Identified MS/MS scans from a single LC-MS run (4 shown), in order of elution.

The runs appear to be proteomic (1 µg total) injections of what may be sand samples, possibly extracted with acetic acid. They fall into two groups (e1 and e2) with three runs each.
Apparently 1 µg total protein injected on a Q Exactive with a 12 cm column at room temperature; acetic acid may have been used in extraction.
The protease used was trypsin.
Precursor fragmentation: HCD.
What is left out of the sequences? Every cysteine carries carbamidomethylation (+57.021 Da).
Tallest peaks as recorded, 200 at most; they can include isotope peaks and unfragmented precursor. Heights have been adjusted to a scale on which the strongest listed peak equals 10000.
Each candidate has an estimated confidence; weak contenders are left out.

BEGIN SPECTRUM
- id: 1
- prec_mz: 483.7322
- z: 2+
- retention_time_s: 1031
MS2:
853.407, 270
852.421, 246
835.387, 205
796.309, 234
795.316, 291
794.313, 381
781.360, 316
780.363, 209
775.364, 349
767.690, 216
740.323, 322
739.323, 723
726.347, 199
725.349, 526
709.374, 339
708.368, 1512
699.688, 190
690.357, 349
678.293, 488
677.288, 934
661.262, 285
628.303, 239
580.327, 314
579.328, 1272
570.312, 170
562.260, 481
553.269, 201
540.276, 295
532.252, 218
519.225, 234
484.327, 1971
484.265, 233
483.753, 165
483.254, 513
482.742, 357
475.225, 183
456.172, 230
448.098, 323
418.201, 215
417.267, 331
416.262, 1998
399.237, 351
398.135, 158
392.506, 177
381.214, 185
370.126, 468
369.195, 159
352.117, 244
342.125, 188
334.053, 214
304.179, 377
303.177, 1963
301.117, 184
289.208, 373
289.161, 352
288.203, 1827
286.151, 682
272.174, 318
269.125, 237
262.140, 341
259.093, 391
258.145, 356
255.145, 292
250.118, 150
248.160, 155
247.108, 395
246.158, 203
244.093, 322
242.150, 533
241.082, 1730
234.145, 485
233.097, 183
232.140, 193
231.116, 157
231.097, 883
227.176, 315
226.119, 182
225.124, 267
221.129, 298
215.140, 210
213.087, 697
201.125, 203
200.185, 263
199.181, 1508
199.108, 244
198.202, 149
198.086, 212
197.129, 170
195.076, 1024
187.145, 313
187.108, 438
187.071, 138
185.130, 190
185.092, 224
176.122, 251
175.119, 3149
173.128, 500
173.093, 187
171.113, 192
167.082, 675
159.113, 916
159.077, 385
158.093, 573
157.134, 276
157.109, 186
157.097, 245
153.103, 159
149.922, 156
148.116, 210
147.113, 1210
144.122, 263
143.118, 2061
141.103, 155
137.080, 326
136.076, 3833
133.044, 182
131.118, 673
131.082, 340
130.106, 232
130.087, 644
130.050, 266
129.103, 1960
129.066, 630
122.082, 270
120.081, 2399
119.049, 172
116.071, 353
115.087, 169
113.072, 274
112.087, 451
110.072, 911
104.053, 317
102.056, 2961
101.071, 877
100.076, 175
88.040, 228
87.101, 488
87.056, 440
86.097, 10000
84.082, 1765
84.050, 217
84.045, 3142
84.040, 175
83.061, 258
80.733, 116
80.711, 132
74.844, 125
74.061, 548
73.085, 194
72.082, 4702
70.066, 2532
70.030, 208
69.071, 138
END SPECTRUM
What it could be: {"EEEYLQR": 0.99}
Theoretical neutral mass: 965.4454 Da; Precursor error: +4.6 ppm; Explained intensity: 41%
Fragment assignments: 84.045 E-H2O immonium, 86.097 L/I immonium, 87.101 L/I immonium 13C, 101.071 Q immonium, 102.056 a1, 112.087 R-NH3 immonium, 136.076 Y immonium, 137.080 Y immonium 13C, 157.109 y1-H2O, 158.093 y1-NH3, 175.119 y1, 176.122 y1 13C, 231.097 a2, 241.082 b2-H2O, 259.093 b2, 286.151 y2-NH3, 303.177 y2, 304.179 y2 13C, 370.126 b3-H2O, 399.237 y3-NH3, 416.262 y3, 417.267 y3 13C, 579.328 y4, 580.327 y4 13C, 690.357 y5-H2O, 708.368 y5, 709.374 y5 13C

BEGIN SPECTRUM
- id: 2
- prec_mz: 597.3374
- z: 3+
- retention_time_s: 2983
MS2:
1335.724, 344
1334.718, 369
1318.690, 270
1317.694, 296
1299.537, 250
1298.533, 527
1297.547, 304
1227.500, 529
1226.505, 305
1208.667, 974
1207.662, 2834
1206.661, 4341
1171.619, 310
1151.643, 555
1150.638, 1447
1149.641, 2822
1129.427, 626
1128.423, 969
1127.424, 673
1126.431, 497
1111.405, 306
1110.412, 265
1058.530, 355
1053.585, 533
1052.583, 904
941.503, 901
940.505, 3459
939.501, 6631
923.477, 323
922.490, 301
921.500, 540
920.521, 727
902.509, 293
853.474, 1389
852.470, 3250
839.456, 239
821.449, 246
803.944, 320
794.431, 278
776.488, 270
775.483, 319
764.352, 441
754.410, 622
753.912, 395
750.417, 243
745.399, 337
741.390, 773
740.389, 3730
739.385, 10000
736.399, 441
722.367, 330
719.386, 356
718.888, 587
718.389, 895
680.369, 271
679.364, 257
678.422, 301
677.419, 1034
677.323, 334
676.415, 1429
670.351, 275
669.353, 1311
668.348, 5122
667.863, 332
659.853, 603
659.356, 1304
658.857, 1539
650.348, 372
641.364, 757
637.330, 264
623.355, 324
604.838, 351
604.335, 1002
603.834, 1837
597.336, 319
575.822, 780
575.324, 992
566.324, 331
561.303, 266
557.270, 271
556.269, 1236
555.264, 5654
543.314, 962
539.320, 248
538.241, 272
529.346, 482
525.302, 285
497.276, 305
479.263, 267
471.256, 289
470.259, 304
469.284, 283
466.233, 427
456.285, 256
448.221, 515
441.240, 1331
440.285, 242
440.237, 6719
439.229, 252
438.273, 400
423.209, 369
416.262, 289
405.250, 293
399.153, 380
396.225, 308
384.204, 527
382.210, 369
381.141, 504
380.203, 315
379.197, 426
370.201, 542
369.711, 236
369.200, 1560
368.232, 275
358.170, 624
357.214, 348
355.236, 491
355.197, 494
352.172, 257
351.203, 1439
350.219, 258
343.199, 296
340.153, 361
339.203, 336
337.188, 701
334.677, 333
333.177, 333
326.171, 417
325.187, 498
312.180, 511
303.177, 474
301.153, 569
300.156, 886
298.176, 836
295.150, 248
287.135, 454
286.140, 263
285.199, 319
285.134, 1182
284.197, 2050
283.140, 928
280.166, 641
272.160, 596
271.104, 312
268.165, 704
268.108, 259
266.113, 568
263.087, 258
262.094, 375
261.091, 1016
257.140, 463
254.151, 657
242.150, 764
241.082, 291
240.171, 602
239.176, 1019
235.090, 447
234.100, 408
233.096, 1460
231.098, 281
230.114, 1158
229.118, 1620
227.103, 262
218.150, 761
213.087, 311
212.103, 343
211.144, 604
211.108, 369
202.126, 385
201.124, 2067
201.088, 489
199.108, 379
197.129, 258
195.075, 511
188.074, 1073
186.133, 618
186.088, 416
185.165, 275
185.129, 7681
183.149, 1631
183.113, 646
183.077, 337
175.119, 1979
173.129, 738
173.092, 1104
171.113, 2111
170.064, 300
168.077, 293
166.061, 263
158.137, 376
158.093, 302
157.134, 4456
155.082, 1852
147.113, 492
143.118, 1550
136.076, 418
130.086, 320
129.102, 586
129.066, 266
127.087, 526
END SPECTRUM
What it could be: {"IAVATQGPISIAIDAGHR": 0.99}
Theoretical neutral mass: 1788.9846 Da; Precursor error: +3.2 ppm; Explained intensity: 75%
Fragment assignments: 127.087 internal GP-CO, 129.066 internal AG, 143.118 internal AV-CO, 155.082 internal GP, 157.134 a2, 158.093 y1-NH3, 158.137 a2 13C, 171.113 internal AV, 173.092 internal AT, 173.129 internal IS-CO, 175.119 y1, 183.113 internal IS-H2O, 183.149 internal PI-CO, 185.129 b2, 186.088 internal QG, 186.133 b2 13C, 201.124 internal IS, 202.126 internal IS 13C, 211.144 internal PI, 212.103 internal TQ-H2O, 229.118 internal ID, 230.114 internal TQ, 242.150 internal AVA, 254.151 internal VAT-H2O, 268.165 internal GPI, 272.160 internal VAT, 280.166 internal PIS-H2O, 283.140 internal QGP, 284.197 b3, 285.199 b3 13C, 287.135 internal TQG, 295.150 y2-NH3, 298.176 internal PIS, 300.156 internal AID, 301.153 internal ATQ, 312.180 y2, 334.677 y6²⁺, 343.199 internal AVAT, 352.172 y3-NH3, 355.197 internal GPIS, 355.236 b4, 358.170 internal ATQG, 369.200 y3, 370.201 y3 13C, 396.225 internal QGPI, 423.209 y4-NH3, 438.273 b5-H2O, 440.237 y4, 441.240 y4 13C, 456.285 b5, 470.259 y9²⁺, 538.241 y5-NH3, 555.264 y5, 556.269 y5 13C, 557.270 y5 13C2, 575.324 y11²⁺, 575.822 y11²⁺ 13C, 597.336 p³⁺, 603.834 y12²⁺, 604.335 y12²⁺ 13C, 604.838 y12²⁺ 13C2, 623.355 b7-H2O, 641.364 b7, 658.857 y13-H2O²⁺, 659.356 y13-H2O²⁺ 13C, 659.853 y13-H2O²⁺ 13C2, 667.863 y13²⁺, 668.348 y6, 669.353 y6 13C, 670.351 y6 13C2, 718.389 y14²⁺, 718.888 y14²⁺ 13C, 719.386 y14²⁺ 13C2, 739.385 y7, 740.389 y7 13C, 741.390 y7 13C2, 745.399 y15-NH3²⁺, 753.912 y15²⁺, 754.410 y15²⁺ 13C, 794.431 y16-H2O²⁺, 852.470 y8, 853.474 y8 13C, 920.521 b10-H2O, 921.500 b10-NH3, 939.501 y9, 940.505 y9 13C, 941.503 y9 13C2, 1052.583 y10, 1053.585 y10 13C, 1149.641 y11, 1150.638 y11 13C, 1151.643 y11 13C2, 1206.661 y12, 1207.662 y12 13C, 1208.667 y12 13C2, 1317.694 y13-NH3, 1318.690 y13-NH3 13C, 1334.718 y13, 1335.724 y13 13C

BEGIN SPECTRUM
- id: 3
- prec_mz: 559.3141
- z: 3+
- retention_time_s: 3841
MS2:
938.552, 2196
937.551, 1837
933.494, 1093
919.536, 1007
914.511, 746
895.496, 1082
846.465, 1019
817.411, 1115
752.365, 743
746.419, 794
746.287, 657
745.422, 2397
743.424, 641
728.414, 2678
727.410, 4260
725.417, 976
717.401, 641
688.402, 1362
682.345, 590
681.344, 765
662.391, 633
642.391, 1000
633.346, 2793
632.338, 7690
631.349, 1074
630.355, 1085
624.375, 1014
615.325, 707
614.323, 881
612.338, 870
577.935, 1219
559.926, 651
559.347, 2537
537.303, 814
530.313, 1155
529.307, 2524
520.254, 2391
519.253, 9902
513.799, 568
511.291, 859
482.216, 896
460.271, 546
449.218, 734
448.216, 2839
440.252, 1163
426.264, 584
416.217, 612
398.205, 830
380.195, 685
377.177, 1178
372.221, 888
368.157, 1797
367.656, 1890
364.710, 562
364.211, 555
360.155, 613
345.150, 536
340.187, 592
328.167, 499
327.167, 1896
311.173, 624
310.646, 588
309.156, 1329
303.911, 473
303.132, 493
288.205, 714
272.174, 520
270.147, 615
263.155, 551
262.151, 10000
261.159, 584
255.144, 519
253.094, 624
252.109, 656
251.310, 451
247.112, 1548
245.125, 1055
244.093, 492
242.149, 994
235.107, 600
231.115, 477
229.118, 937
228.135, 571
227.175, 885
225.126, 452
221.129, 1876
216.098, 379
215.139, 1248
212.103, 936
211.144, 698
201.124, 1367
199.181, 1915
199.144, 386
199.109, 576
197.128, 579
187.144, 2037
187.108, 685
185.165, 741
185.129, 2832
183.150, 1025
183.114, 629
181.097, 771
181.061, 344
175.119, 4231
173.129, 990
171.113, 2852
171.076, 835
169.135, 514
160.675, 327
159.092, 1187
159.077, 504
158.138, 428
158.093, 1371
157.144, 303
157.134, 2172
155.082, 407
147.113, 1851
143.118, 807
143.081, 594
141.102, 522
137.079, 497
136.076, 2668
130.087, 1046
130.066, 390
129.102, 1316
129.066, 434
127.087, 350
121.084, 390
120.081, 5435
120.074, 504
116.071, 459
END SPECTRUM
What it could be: {"LGASSLLTSTLIAADSR": 0.99}
Theoretical neutral mass: 1674.9152 Da; Precursor error: +3.1 ppm; Explained intensity: 55%
Fragment assignments: 129.066 internal GA, 143.081 internal AA, 143.118 a2, 157.134 internal IA-CO, 158.093 y1-NH3, 158.138 internal IA-CO 13C, 159.077 internal AS, 171.113 b2, 173.129 internal SL-CO, 175.119 y1, 183.114 internal SL-H2O, 185.129 internal IA, 187.144 internal LT-CO, 197.128 internal LT-H2O, 199.181 internal LL-CO, 201.124 internal SL, 215.139 internal LT, 216.098 y4-NH3²⁺, 227.175 internal LL, 242.149 b3, 245.125 y2-NH3, 262.151 y2, 263.155 y2 13C, 303.132 internal GASS, 311.173 b4-H2O, 360.155 y3-NH3, 364.211 y7-H2O²⁺, 377.177 y3, 398.205 b5-H2O, 416.217 b5, 448.216 y4, 449.218 y4 13C, 511.291 b6-H2O, 519.253 y5, 520.254 y5 13C, 529.307 b6, 530.313 b6 13C, 614.323 y6-H2O, 615.325 y6-H2O 13C, 624.375 b7-H2O, 632.338 y6, 633.346 y6 13C, 642.391 b7, 725.417 b8-H2O, 727.410 y7-H2O, 728.414 y7-H2O 13C, 743.424 b8, 745.422 y7, 746.419 y7 13C, 846.465 y8, 933.494 y9

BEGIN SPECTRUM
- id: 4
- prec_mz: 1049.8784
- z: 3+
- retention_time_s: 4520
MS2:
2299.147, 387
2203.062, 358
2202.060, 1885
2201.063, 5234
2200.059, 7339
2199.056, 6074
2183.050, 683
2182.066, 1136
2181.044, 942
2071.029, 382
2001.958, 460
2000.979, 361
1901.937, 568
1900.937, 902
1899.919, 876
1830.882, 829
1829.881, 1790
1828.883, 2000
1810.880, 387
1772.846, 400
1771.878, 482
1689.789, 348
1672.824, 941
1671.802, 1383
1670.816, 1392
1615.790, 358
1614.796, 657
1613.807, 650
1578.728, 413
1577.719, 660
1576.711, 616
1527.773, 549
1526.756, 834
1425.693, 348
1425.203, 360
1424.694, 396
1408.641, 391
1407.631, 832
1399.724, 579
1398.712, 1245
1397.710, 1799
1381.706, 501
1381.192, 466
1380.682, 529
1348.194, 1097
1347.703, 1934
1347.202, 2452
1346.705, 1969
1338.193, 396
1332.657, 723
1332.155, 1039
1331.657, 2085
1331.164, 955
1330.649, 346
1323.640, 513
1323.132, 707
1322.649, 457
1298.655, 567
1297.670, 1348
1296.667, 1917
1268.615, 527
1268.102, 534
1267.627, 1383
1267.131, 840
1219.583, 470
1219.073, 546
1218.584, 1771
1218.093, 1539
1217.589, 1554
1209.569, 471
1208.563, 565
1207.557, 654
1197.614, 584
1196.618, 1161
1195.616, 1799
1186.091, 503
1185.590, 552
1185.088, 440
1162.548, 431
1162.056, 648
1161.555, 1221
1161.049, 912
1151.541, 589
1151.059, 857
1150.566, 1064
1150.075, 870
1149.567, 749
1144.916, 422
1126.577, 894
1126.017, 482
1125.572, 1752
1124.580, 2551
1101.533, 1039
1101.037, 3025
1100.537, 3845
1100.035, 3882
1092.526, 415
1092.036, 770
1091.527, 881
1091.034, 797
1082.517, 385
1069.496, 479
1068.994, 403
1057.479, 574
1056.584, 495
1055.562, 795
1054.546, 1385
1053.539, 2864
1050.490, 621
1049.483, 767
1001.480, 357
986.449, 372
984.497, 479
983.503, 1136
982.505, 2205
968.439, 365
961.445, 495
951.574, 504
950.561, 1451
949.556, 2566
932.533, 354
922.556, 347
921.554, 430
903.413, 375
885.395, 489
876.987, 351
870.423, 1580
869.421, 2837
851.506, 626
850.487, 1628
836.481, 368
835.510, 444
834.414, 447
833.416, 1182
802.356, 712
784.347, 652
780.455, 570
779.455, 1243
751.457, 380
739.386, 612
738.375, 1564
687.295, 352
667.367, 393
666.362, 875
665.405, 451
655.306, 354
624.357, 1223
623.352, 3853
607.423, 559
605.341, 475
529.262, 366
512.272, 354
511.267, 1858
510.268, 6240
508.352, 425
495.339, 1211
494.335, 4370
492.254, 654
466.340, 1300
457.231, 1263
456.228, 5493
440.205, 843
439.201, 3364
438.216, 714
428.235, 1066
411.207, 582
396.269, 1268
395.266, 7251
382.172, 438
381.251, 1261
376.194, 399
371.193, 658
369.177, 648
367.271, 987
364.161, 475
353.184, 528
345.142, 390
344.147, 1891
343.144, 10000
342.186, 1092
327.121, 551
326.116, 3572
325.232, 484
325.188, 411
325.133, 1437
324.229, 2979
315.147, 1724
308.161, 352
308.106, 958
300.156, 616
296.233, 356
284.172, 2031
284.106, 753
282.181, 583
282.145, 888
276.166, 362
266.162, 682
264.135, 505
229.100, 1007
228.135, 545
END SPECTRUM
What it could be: {"NPMLPLIAVPTTAGTGSETTAAAIMDLPEHK": 0.99}
Theoretical neutral mass: 3146.5992 Da; Precursor error: +4.5 ppm; Explained intensity: 72%
Fragment assignments: 229.100 internal PM, 266.162 y2-H2O, 282.145 internal PTT-H2O, 284.172 y2, 300.156 internal PTT, 315.147 a3, 324.229 internal LPL, 325.133 b3-H2O, 325.232 internal LPL 13C, 326.116 b3-NH3, 327.121 b3-NH3 13C, 342.186 internal PML, 343.144 b3, 344.147 b3 13C, 364.161 internal PEH, 371.193 internal PTTA, 381.251 internal IAVP, 395.266 internal PLIA, 396.269 internal PLIA 13C, 428.235 a4, 438.216 b4-H2O, 439.201 b4-NH3, 440.205 b4-NH3 13C, 456.228 b4, 457.231 b4 13C, 492.254 y4-H2O, 494.335 internal PLIAV, 495.339 internal PLIAV 13C, 510.268 y4, 511.267 y4 13C, 512.272 y4 13C2, 529.262 internal PTTAGT, 605.341 y5-H2O, 623.352 y5, 624.357 y5 13C, 665.405 internal PMLPLI, 666.362 b6, 667.367 b6 13C, 738.375 y6, 751.457 a7, 779.455 b7, 780.455 b7 13C, 850.487 b8, 869.421 y7, 870.423 y7 13C, 932.533 b9-NH3, 949.556 b9, 950.561 b9 13C, 982.505 y8, 983.503 y8 13C, 1053.539 y9, 1054.546 y9 13C, 1091.034 y22-H2O²⁺, 1091.527 y22-H2O²⁺ 13C, 1092.036 y22-H2O²⁺ 13C2, 1100.035 y22²⁺, 1100.537 y22²⁺ 13C, 1101.037 y22²⁺ 13C2, 1101.533 y22²⁺ 13C3, 1124.580 y10, 1149.567 y23²⁺, 1150.075 y23²⁺ 13C, 1185.088 y24²⁺, 1185.590 y24²⁺ 13C, 1186.091 y24²⁺ 13C2, 1195.616 y11, 1196.618 y11 13C, 1197.614 y11 13C2, 1296.667 y12, 1297.670 y12 13C, 1338.193 y27-NH3²⁺, 1346.705 y27²⁺, 1347.202 y27²⁺ 13C, 1347.703 y27²⁺ 13C2, 1348.194 y27²⁺ 13C3, 1380.682 y13-NH3, 1397.710 y13, 1398.712 y13 13C, 1399.724 y13 13C2, 1526.756 y14, 1670.816 y16, 1810.880 y18-H2O, 1828.883 y18, 1829.881 y18 13C, 1830.882 y18 13C2, 1899.919 y19, 1900.937 y19 13C, 1901.937 y19 13C2, 2000.979 y20, 2181.044 y22-H2O, 2182.066 y22-H2O 13C, 2199.056 y22, 2200.059 y22 13C, 2201.063 y22 13C2, 2202.060 y22 13C3